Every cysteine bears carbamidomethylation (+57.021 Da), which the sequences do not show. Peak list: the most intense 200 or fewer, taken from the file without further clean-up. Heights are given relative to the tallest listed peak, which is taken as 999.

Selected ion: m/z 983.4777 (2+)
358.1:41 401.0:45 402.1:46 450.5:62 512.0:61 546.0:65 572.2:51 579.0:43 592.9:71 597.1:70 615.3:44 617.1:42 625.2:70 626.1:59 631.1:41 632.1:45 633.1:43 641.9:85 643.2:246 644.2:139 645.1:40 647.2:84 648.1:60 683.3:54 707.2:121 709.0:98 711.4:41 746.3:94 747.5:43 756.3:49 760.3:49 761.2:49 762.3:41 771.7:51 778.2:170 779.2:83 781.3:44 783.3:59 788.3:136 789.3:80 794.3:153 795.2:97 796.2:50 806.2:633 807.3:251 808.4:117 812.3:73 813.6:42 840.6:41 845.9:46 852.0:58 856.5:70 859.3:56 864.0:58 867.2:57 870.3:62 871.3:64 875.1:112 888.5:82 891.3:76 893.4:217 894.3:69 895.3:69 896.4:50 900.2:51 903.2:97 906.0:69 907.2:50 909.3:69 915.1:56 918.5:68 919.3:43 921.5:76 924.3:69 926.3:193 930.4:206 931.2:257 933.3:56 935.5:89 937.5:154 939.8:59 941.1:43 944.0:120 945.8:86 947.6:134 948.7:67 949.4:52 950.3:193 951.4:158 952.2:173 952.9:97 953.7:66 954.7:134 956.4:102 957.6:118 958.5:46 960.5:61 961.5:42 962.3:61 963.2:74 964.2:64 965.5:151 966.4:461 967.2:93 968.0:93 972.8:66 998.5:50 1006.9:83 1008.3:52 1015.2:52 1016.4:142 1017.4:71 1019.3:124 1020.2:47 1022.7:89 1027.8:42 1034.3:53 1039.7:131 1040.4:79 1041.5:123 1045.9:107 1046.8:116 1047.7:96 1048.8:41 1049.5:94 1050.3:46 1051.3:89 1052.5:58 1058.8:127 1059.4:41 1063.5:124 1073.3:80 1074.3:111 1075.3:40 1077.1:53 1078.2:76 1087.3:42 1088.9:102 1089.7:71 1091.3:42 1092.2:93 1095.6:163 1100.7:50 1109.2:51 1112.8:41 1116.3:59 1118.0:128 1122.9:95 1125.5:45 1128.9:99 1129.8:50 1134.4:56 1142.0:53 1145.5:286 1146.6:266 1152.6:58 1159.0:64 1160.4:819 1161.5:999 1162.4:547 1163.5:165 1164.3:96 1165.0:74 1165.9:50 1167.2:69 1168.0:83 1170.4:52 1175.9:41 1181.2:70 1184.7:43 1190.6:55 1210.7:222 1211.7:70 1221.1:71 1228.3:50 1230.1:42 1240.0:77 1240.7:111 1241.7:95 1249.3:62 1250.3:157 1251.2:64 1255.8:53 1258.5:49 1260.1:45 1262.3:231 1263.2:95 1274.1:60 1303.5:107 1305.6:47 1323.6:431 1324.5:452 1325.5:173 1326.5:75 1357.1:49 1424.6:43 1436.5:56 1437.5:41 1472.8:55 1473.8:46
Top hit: N(deam)GIDEIYPLGPLSEYER (confidence 0.60)
Precursor neutral mass: 1964.941 Da
Peak assignments:
683.3  y5
893.4  y7
950.3  y8
1063.5  y9
1160.4  y10
1323.6  y11
401.0  b4
643.2  b6
806.2  b7
903.2  b8
1016.4  b9
1170.4  b11
933.3  y8-NH3
625.2  b6-H2O
788.3  b7-H2O
778.2  a7 or y6-H2O
807.3  b7 isotope
894.3  y7 isotope
1017.4  b9 isotope

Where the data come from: The proteins underwent trypsin digestion. The experiment used CID for fragmentation. Fragment m/z values are accurate only to about 0.5.